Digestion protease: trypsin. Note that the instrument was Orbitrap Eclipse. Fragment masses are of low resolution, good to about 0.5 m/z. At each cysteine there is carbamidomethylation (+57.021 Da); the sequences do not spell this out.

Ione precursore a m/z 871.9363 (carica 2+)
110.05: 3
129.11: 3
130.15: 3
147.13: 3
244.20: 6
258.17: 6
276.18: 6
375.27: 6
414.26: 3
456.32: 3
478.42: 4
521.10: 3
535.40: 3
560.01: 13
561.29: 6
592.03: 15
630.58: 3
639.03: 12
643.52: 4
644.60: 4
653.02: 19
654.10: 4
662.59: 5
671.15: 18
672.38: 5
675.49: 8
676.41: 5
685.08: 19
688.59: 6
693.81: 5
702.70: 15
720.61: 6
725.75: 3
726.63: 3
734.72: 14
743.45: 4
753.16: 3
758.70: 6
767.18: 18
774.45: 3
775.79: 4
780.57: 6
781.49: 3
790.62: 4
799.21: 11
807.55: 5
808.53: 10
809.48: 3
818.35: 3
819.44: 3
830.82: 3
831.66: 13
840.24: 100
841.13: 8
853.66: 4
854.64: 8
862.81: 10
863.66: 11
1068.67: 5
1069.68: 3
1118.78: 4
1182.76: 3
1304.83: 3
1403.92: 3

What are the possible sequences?
RKEQEHM(+15.99)INWVEK, probability 99%

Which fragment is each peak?
685.08 [b10++] | 671.15 [b5] | 592.03 [b9++] | 734.72 [b11++] | 799.21 [b12++] | 808.53 [b6] | 862.81 [precursor-H2O++] | 675.49 [y5] | 375.27 [y3] | 276.18 [y2] | 258.17 [y2-H2O] | 561.29 [y4] | 1068.67 [b8] | 643.52 [a5] | 809.48 [b6 isotope] | 1182.76 [b9] | 147.13 [y1] | 130.15 [y1-NH3] | 1069.68 [b8 isotope] | 414.26 [b3] | 110.05 [immonium H]

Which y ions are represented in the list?
y1, y2, y3, y4 and y5.

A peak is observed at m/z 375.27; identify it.
It is y3 at m/z 375.27: the last 3 residues (VEK), charge 1+.